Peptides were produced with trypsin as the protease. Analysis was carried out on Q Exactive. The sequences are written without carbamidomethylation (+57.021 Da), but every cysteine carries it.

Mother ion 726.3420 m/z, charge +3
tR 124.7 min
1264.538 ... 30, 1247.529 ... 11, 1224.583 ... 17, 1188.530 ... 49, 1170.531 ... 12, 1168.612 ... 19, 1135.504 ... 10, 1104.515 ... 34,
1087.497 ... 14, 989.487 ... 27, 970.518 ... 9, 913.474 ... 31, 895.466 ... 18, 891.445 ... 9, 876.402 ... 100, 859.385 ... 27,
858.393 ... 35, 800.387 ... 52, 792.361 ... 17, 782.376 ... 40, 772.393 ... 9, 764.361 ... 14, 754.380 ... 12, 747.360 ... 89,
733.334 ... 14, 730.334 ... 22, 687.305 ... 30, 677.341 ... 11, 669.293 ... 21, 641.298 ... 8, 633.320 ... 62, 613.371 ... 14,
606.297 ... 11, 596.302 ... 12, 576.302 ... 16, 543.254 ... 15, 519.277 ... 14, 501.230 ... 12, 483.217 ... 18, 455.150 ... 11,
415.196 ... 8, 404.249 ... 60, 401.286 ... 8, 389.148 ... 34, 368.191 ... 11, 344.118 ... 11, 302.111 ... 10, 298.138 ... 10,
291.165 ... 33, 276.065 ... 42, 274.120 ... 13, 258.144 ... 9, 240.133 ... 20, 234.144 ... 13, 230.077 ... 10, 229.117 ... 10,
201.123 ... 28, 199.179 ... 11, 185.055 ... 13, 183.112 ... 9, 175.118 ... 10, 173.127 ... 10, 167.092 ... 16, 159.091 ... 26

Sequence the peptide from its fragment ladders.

The precursor has m/z 726.3420 and charge 3+, which gives a neutral mass of 2176.004 Da.

y-ion ladder, read starting at the C-terminus, from H2O plus a proton (19.018):
y2 234.144: +215.126 = a gap that may be K + S (this step gives no order)
y3 291.165: +57.021 = G
y4 404.249: +113.084 = L/I
y5 519.277: +115.028 = D
y6 576.302: +57.025 = G
y7 633.320: +57.018 = G
y8 747.360: +114.040 = N
y9 876.402: +129.042 = E
y10 989.487: +113.085 = L/I
y11 1104.515: +115.028 = D
y12 1264.538: +160.023 = C(+57.02)
Difference between MH+ and the last y ion: 912.47 = an open gap

Stepping through the b ions from the N-terminus, beginning from a proton (1.007):
b2 258.144: +257.137 = a gap that may be E + K, or R + T (this step gives no order)
b(n) 501.230: +243.086 = a gap that may be D + Q, or E + N, or G + W (this step gives no order)
b(n) 687.305: +186.075 = W
b(n) 800.387: +113.082 = L/I
b(n) 913.474: +113.087 = L/I
b(n) 1188.530: +275.056 = a gap that may be C(+57.02) + D (this step gives no order)

Reading, N- to C-terminus: <gap 257.137><gap 243.086>WLLCDLENGGDLG<gap 215.126> (unresolved stretches are given as masses). L is written for L/I.

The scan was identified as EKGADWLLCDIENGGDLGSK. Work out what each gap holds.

257.137 = EK (calculated 257.138)
243.086 = GAD (calculated 243.086)
215.126 = SK (calculated 215.127)
Its calculated mass is 2176.011 Da, and the precursor gives 2176.004.

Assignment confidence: 99%
Annotation:
876.402: y(9)
747.360: y(8)
633.320: y(7)
404.249: y(4)
800.387: b(7)
1188.530: b(10)
276.065: CD internal
782.376: b(7)-H2O
858.393: y(9)-H2O
389.148: LCD internal
1104.515: y(11)
291.165: y(3)
913.474: b(8)
687.305: b(6)
1264.538: y(12)
201.123: DI-CO internal
989.487: y(10)
159.091: imm(W)
730.334: y(8)-NH3
669.293: b(6)-H2O
240.133: b(2)-H2O
895.466: b(8)-H2O
483.217: b(5)-H2O
792.361: b(14)-H2O 2+
576.302: y(6)
519.277: y(5)
234.144: y(2)
274.120: LC internal
501.230: b(5)
1170.531: b(10)-H2O
368.191: b(4)-H2O
344.118: NGGD internal
229.117: DI internal
298.138: b(3)-NH3
302.111: DW internal
230.077: GGD internal
258.144: b(2)
772.393: a(7)
415.196: DWL internal